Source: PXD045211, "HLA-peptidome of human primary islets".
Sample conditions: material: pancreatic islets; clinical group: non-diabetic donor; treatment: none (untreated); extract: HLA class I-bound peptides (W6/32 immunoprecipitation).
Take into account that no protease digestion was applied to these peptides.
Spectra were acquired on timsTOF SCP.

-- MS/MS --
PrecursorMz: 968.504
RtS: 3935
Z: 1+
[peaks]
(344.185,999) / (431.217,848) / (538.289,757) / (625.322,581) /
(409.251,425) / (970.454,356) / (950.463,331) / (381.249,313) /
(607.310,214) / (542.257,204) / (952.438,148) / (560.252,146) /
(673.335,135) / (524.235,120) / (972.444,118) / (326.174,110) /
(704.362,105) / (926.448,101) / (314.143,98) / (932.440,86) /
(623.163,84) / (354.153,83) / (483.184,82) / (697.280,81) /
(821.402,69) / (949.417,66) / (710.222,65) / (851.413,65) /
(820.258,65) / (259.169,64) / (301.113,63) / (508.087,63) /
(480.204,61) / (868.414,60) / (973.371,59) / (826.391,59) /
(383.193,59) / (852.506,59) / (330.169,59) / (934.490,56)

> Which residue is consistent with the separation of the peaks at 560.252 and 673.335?
Spacing 113.083 -> leucine or isoleucine (L/I), residue mass 113.084.

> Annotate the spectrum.
ion	m/z
y3-H2O	326.174
int LES	330.169
y3	344.185
a4	381.249
b4	409.251
y4	431.217
b5	538.289
y5-H2O	542.257
y5	560.252
b6-H2O	607.310
b6	625.322
y6	673.335
b7-H2O	704.362
b8	851.413
parent-H2O	950.463

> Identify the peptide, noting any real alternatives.
(-17.03)-QLALESPEV, 99%